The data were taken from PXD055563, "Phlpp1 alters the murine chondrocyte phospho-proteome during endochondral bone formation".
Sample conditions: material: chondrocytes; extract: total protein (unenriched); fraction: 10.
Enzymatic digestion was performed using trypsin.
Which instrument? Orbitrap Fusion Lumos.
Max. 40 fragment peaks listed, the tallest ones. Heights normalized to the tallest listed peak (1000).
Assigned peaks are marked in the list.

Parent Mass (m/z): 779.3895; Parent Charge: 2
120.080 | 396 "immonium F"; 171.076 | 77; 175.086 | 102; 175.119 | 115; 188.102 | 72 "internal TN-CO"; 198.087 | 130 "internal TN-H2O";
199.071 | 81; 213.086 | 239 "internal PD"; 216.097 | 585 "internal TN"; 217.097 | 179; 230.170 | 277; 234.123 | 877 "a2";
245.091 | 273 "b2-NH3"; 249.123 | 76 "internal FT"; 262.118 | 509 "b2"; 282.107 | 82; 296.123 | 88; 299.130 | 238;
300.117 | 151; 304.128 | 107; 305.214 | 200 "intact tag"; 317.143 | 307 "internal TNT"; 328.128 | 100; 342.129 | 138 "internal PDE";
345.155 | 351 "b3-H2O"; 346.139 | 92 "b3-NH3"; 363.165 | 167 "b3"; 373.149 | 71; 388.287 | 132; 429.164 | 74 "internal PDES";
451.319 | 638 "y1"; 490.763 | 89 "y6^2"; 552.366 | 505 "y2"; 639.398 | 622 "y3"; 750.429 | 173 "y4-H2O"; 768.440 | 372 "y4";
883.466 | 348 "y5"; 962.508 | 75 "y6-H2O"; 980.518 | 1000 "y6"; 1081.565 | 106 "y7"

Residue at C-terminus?
Lysine, written K.

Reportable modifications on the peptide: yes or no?
Yes. Present: a TMTpro tag on K11.

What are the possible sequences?
NFTNTPDESTK[+304.2071], probability 99%

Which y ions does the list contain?
y1, y2, y3, y4, y5, y6 and y7.

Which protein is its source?
Protein IMPACT (Impact, O55091), residues 292 to 302.